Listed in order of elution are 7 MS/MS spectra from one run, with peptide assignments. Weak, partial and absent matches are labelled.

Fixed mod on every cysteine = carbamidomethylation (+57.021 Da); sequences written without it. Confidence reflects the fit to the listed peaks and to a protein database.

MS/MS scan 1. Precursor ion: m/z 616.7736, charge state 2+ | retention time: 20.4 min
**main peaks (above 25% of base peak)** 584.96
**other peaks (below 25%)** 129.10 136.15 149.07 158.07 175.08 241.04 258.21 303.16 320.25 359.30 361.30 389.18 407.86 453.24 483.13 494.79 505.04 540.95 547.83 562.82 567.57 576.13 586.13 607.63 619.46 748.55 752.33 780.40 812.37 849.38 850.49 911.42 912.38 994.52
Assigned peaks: 175.08 y1, 453.24 y3, 320.25 b2, 780.40 b6, 303.16 b2-NH3
Interpretation: YRTETEMM(ox)R, fair; YRTETEM(ox)MR, speculative
Localization is not certain.
Organism: Mycolicibacterium smegmatis

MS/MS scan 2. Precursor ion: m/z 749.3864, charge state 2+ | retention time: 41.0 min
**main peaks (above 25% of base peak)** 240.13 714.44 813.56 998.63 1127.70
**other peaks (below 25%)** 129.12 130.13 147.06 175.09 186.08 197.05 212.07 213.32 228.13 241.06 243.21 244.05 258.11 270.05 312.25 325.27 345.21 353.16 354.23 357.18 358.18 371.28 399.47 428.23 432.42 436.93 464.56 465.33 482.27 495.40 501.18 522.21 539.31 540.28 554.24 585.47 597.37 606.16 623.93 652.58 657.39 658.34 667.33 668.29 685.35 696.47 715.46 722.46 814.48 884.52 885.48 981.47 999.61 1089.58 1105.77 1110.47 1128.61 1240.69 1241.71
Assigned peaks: 175.09 y1, 345.21 y3, 432.42 y4, 657.39 y6, 714.44 y7, 813.56 y8, 884.52 y9, 998.63 y10, 1127.70 y11, 1240.69 y12, 258.11 b2, 371.28 b3, 685.35 b6, 696.47 y7-H2O, 981.47 y10-NH3, 240.13 b2-H2O, 353.16 b3-H2O, 482.27 b4-H2O, 597.37 b5-NH3, 667.33 b6-H2O, 658.34 y6 isotope, 715.46 y7 isotope, 814.48 y8 isotope, 885.48 y9 isotope, 999.61 y10 isotope, 1128.61 y11 isotope, 1241.71 y12 isotope
Interpretation: EQLENAVGPQSGLR, firm
Cleavages seen: 10 of 13 | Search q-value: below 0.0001 | Organism: Mycolicibacterium smegmatis

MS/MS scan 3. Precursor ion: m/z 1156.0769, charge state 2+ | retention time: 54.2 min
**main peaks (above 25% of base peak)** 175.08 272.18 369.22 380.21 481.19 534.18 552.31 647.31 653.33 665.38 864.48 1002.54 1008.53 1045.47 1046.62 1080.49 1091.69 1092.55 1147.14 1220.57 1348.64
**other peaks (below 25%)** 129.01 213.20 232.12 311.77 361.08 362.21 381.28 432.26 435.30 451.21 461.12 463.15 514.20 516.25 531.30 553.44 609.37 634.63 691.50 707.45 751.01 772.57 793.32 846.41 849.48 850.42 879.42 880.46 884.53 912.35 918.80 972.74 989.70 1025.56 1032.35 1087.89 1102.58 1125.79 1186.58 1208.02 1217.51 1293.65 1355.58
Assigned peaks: 175.08 y1, 272.18 y2, 369.22 y3, 653.33 y5, 879.42 y7, 1008.53 y8, 1220.57 y10, 1348.64 y12, 880.46 y17^2, 380.21 b3, 481.19 b4, 552.31 b5, 665.38 b6, 793.32 b8, 864.48 b9, 751.01 y14-H2O^2, 362.21 b3-H2O, 463.15 b4-H2O, 647.31 b6-H2O, 846.41 b9-H2O, 1002.54 b11-H2O, 1091.69 b12 or y21^2, 1147.14 precursor-H2O^2, 553.44 b5 isotope
Interpretation: ELHTAIAGAVGAPDEPEFHPPR, firm
Cleavages seen: 14 of 21 | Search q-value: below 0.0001 | Organism: Mycolicibacterium smegmatis

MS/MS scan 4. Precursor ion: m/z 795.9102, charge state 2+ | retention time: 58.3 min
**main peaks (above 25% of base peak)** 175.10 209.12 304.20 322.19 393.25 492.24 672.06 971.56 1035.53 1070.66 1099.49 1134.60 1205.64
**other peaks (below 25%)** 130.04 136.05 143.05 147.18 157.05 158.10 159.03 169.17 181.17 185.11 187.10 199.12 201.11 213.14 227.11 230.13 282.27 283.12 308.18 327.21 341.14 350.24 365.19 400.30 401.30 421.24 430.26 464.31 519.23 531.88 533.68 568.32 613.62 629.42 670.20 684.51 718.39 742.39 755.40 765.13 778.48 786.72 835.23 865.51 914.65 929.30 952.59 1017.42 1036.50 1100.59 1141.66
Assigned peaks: 175.10 y1, 929.30 y7, 1099.49 y9, 185.11 b2, 322.19 b3, 393.25 b4, 492.24 b5, 304.20 b3-H2O, 365.19 a4, 464.31 a5, 157.05 y1-H2O or a2, 1100.59 y9 isotope
Interpretation: ALHAVGLM(ox)FEAM(ox)IR, good
Cleavages seen: 6 of 13 | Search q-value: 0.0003 | Organism: Mycolicibacterium smegmatis

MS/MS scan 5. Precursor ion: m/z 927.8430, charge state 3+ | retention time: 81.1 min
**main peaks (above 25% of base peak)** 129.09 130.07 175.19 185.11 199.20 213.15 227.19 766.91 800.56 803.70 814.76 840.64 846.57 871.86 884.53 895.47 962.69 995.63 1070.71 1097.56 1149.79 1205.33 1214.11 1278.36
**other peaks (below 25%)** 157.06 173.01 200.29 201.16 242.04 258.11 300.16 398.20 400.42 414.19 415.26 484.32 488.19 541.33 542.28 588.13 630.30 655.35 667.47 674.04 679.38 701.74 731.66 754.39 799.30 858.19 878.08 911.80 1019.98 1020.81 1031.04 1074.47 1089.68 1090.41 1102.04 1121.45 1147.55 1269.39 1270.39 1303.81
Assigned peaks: 1147.55 y11, 1303.81 y12, 884.53 y16^2, 962.69 y18^2, 1070.71 y20^2, 1121.45 y21^2, 1149.79 y22^2, 1214.11 y23^2, 1278.36 y24^2, 227.19 b2, 484.32 b4, 541.33 b5, 129.09 y1-H2O, 258.11 y3-NH3, 1269.39 y24-H2O^2, 199.20 a2, 766.91 y14^2 or y22^3, 1019.98 y19^2 or b19-H2O^2
Interpretation: ILEQGTTDGVHVLDRPIVLFTTTGAK, good
Cleavages seen: 9 of 25 | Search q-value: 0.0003 | Organism: Mycolicibacterium smegmatis

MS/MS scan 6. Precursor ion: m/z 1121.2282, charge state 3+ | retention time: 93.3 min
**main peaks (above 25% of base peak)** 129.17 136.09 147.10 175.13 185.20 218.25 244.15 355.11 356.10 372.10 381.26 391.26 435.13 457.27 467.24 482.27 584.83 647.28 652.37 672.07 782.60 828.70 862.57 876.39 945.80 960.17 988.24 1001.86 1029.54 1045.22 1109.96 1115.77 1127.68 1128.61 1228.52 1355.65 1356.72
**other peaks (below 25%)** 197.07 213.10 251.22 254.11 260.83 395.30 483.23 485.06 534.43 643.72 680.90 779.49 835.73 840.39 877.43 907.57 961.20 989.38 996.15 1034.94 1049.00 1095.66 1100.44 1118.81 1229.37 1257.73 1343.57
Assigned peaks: 147.10 y1, 218.25 y2, 381.26 y3, 482.27 y4, 652.37 y6, 1127.68 y10, 1355.65 y12, 782.60 y14^2, 1001.86 y18^2, 244.15 b2, 372.10 b3, 907.57 b8, 680.90 b13^2, 1049.00 b29^3, 129.17 y1-H2O, 355.11 b3-NH3, 467.24 b4-H2O, 1343.57 b13-NH3, 457.27 a4, 136.09 imm Y, 356.10 b3-NH3 isotope, 483.23 y4 isotope, 1128.61 y10 isotope, 1356.72 y12 isotope
Interpretation: QDQLPSTHPVAADIPDLHAVEVNFDGITYAK, good
Cleavages seen: 12 of 30 | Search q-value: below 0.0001 | Organism: Mycolicibacterium smegmatis

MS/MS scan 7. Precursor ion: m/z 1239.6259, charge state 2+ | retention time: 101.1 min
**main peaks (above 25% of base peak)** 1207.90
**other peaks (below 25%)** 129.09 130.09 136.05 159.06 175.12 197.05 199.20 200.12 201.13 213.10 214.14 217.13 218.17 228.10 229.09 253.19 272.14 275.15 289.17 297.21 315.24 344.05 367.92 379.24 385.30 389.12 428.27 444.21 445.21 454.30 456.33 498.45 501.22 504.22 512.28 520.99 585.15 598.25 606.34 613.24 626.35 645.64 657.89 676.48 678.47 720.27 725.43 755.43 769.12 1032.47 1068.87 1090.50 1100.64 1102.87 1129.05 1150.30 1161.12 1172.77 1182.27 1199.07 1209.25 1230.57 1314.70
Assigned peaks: 175.12 y1, 379.24 y3, 1182.27 y22^2, 385.30 b3, 613.24 b5, 1032.47 b9, 1314.70 b13, 201.13 a2, 456.33 a4, 136.05 imm Y
Interpretation: DIRVEFQSGGPGAPALYLLDGM(ox)R, good
Cleavages seen: 7 of 22 | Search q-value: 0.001 | Organism: Mycolicibacterium smegmatis

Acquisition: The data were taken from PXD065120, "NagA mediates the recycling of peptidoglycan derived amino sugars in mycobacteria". Species of origin: Mycolicibacterium smegmatis. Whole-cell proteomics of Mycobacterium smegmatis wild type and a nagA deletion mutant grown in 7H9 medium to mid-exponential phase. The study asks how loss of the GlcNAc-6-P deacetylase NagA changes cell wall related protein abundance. Conditions of this sample: material: whole cells; medium: Middlebrook 7H9; time: mid-exponential phase (OD600 0.8); genotype: nagA deletion mutant. The peptides come from proteins digested with trypsin. Mass spectrometer used: Orbitrap Fusion. Low-resolution MS/MS; allow 0.5 m/z on fragment masses.